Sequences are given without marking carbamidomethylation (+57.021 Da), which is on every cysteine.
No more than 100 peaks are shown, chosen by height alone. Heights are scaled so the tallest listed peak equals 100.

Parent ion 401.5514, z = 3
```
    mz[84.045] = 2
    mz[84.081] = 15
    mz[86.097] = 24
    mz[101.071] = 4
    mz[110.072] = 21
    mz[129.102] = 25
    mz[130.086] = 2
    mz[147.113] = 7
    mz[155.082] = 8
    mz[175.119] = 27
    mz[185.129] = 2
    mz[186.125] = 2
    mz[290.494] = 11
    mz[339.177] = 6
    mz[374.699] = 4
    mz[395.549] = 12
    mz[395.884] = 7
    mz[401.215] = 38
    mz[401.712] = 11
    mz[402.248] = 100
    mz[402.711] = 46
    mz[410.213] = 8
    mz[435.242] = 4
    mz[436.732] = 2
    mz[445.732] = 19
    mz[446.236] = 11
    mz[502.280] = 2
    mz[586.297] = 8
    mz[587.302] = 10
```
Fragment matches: {"147.113": "y1", "339.177": "y5++", "374.699": "y6++", "410.213": "y7++", "445.732": "y8++", "502.280": "y9++", "129.102": "y1-H2O", "130.086": "y1-NH3", "101.071": "a1", "395.549": "precursor-H2O+++", "185.129": "int AL", "84.045": "imm Q-NH3", "84.081": "imm K-NH3", "86.097": "imm L/I", "110.072": "imm H", "395.884": "precursor-H2O+++ iso1", "446.236": "y8++ iso1"}
First choice: QALAAAHQQHK 99%
Elemental formula: C51H83N19O15; Calculated monoisotopic mass: 1201.6316 Da; Precursor mass error: +0.6 ppm; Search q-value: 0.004; Source protein: Cointegrate resolution protein T Tn4652 (tnpT-II, Q88HW4); Protein positions: 110-120; Measured neutral mass: 1201.632 Da; Stretches of unproven order: Q1-A2, H7-H10

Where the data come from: Source organism: Pseudomonas putida KT2440. Sample conditions: strain: PaW85 (KT2440 isogenic); material: whole cells; genotype: wild type; medium: M9 glucose + casamino acids; time: mid-log phase. Enzyme: trypsin. Measurements were performed with LTQ Orbitrap XL as the instrument.